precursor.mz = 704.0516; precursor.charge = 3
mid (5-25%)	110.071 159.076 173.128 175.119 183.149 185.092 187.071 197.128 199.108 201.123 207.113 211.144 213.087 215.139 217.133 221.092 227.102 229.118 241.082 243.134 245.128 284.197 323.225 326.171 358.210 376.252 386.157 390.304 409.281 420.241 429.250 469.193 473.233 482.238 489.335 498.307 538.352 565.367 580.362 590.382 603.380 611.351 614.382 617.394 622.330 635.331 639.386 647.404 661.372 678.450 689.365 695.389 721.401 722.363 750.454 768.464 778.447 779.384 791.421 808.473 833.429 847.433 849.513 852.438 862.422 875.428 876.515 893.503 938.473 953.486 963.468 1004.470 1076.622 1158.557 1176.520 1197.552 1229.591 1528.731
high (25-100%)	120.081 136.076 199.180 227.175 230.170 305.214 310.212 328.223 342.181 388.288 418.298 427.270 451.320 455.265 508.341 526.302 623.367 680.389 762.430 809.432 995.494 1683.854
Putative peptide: IITVPPFLAYGEEGDGK[TMTpro]
Certainty: near certain, 99%
Mods: a TMTpro tag on K17
Theoretical neutral mass: 2109.1319 Da
Precursor error: +0.5 ppm
Bonds covered: 13 of 16
Protein match: Peptidyl-prolyl cis-trans isomerase FKBP9 (Fkbp9, Q9Z247)
Position in protein: 220-236
Protein's organism: Mus musculus
Precursor neutral mass: 2109.133 Da
Order not fixed by the main ion series: P5-F7
Fragment assignments: 451.32 [y1] | 508.34 [y2] | 623.37 [y3] | 680.39 [y4] | 809.43 [y5] | 938.47 [y6] | 995.49 [y7] | 1158.56 [y8] | 1229.59 [y9] | 1683.85 [y13] | 227.18 [b2] | 328.22 [b3] | 768.46 [b7] | 791.42 [y5-H2O] | 833.43 [y13-H2O 2+] | 310.21 [b3-H2O] | 409.28 [b4-H2O] | 603.38 [b6-H2O] | 750.45 [b7-H2O] | 199.18 [a2] | 159.08 [internal GE-CO] | 173.13 [internal TV-CO] | 187.07 [internal GE] | 197.13 [internal VP] | 201.12 [internal TV] | 215.14 [internal IT] | 217.13 [internal PF-CO] | 221.09 [internal YG] | 245.13 [internal PF] | 342.18 [internal PPF] | 358.21 [internal PFL] | 429.25 [internal PFLA] | 455.27 [internal PPFL] | 526.30 [internal PPFLA] | 689.37 [internal PPFLAY] | 120.08 [immonium F] | 136.08 [immonium Y] | 305.21 [intact tag]

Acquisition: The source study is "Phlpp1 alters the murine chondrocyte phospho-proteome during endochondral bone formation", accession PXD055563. This sample is of Mus musculus origin. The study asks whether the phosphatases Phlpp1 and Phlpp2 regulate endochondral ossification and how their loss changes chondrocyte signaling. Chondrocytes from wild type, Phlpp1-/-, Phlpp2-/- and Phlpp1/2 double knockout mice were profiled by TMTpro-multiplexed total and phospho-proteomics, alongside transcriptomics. Sample conditions: material: chondrocytes; extract: total protein (unenriched); fraction: 08. The protease used was trypsin. Analysis was carried out on Orbitrap Fusion Lumos.